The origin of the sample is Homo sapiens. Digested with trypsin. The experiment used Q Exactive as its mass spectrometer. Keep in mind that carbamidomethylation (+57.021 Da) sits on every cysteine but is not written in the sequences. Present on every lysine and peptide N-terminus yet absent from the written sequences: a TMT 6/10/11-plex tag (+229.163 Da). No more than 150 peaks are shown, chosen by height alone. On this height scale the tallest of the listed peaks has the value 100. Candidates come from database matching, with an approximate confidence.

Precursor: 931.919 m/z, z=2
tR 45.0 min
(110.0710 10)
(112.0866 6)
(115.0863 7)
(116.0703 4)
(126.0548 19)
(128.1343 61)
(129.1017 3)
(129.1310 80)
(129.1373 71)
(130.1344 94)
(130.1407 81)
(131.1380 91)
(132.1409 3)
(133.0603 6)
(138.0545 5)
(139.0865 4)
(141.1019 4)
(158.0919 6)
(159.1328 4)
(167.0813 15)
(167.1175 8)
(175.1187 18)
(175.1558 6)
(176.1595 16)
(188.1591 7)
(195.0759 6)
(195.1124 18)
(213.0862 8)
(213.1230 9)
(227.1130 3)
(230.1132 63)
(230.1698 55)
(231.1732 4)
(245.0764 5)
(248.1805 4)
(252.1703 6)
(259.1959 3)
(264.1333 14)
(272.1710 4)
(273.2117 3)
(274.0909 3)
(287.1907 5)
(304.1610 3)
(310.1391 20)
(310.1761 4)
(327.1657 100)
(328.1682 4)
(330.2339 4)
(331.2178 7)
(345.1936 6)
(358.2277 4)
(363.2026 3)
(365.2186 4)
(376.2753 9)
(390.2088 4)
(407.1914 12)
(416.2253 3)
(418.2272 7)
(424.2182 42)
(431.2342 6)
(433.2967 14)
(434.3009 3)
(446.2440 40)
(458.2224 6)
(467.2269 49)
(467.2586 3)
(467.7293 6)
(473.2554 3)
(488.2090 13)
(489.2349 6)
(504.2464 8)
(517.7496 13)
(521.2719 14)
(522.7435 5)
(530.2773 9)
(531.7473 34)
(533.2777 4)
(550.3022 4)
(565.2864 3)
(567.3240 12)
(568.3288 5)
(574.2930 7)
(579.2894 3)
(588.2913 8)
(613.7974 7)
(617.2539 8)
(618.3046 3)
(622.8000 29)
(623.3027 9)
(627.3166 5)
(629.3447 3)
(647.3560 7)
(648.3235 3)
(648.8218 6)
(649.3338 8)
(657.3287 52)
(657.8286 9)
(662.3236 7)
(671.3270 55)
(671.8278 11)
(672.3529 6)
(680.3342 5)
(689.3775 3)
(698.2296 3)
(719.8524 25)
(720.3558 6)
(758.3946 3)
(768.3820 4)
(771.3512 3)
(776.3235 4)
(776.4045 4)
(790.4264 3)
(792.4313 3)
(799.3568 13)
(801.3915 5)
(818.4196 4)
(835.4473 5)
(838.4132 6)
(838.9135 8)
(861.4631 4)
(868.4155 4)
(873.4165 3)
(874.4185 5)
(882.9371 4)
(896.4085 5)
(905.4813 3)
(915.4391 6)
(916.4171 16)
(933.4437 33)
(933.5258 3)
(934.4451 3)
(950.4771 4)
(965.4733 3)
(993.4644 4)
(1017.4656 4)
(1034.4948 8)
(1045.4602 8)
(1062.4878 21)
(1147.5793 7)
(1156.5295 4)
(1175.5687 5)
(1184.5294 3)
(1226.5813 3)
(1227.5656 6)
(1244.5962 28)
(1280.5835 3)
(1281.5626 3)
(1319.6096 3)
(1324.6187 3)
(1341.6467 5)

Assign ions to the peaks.
- 327.1657: y3
- 130.1344: tag reporter
- 131.1380: tag reporter
- 130.1407: tag reporter
- 129.1310: tag reporter
- 129.1373: tag reporter
- 230.1132: y2
- 128.1343: tag reporter
- 230.1698: cleaved tag
- 671.3270: b10-H3PO4^2
- 424.2182: y4
- 446.2440: b2
- 531.7473: b7^2
- 622.8000: b9-H3PO4^2
- 1244.5962: b9-H3PO4
- 719.8524: b11-H3PO4^2
- 1062.4878: b7
- 310.1391: y3-NH3
- 195.1124: int(PP)
- 916.4171: b6-NH3
- 521.2719: y5
- 488.2090: int(DSRE)
- 407.1914: y4-NH3
- 671.8278: b10-H3PO4^2 isotope
- 623.3027: b9-H3PO4^2 isotope
- 213.0862: y2-NH3
- 167.1175: int(PP-CO)
- 588.2913: b8^2
- 1045.4602: b7-NH3
- 504.2464: y5-NH3
- 1034.4948: a7
- 1147.5793: a8
- 331.2178: b1
- 672.3529: b4-NH3
- 915.4391: b6-H2O
- 112.0866: immonium R-NH3
- 720.3558: b11-H3PO4^2 isotope
- 133.0603: y1
- 522.7435: b7-H2O^2
- 1341.6467: b10-H3PO4
- 245.0764: int(ED)
- 801.3915: b5-NH3
- 1175.5687: b8
- 768.3820: b12-H3PO4^2
- 882.9371: precursor-H3PO4^2
- 328.1682: y3 isotope
- 231.1732: cleaved tag isotope
- 818.4196: b5
- 533.2777: b3
- 689.3775: b4
- 1319.6096: y12-H3PO4
- 790.4264: a5
- 579.2894: b8-H2O^2
- 132.1409: tag reporter isotope

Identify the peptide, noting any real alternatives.
TDSREDEIS(ph)PPPPN
Confidence: 0.99